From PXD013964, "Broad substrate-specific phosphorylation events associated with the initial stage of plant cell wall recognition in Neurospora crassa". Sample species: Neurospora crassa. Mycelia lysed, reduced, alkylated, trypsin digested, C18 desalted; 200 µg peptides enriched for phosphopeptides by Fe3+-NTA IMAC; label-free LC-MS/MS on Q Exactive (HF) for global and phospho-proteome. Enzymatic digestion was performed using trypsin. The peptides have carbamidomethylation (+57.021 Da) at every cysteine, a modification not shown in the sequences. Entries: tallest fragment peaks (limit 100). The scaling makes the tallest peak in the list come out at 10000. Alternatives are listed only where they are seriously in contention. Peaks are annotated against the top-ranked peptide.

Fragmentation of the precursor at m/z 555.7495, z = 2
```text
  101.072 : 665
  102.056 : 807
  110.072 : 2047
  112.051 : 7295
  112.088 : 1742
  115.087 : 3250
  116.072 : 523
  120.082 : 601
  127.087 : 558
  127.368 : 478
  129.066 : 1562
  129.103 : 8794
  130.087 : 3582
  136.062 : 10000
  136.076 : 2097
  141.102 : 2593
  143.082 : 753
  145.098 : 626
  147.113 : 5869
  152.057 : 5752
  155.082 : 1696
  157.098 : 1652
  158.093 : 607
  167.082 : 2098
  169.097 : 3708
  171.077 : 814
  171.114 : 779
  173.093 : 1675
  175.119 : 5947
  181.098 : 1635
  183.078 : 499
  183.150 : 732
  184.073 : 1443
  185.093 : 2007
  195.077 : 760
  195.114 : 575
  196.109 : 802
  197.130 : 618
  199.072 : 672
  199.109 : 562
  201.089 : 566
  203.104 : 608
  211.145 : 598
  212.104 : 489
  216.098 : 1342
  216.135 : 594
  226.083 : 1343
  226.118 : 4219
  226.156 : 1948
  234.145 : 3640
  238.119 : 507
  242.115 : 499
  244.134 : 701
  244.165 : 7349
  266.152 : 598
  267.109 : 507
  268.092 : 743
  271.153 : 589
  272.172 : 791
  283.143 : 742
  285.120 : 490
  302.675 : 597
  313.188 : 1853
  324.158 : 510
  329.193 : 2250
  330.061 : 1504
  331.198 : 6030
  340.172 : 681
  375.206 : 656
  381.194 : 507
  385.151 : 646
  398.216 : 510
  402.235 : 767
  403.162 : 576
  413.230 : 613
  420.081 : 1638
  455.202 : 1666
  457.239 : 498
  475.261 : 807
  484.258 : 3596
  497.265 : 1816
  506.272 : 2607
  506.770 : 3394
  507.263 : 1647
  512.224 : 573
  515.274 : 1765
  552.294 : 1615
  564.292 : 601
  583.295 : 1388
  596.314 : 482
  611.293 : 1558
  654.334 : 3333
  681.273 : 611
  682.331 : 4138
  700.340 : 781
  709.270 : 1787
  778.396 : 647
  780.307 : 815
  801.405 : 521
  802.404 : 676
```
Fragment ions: 147.113 y1, 234.145 y2, 331.198 y3, 402.235 y4, 271.153 b2, 709.270 b6, 780.307 b7, 129.103 y1-H2O, 130.087 y1-NH3, 216.135 y2-H2O, 313.188 y3-H2O, 340.172 b3-H3PO4, 455.202 b4-H3PO4, 512.224 b5-H3PO4, 611.293 b6-H3PO4, 682.331 b7-H3PO4, 681.273 a6, 112.088 imm R-NH3
Match: RNS(+79.97)DGVAPSK (99%)
Chemical formula: C41H72N15O19P | Mass error: -2.0 ppm | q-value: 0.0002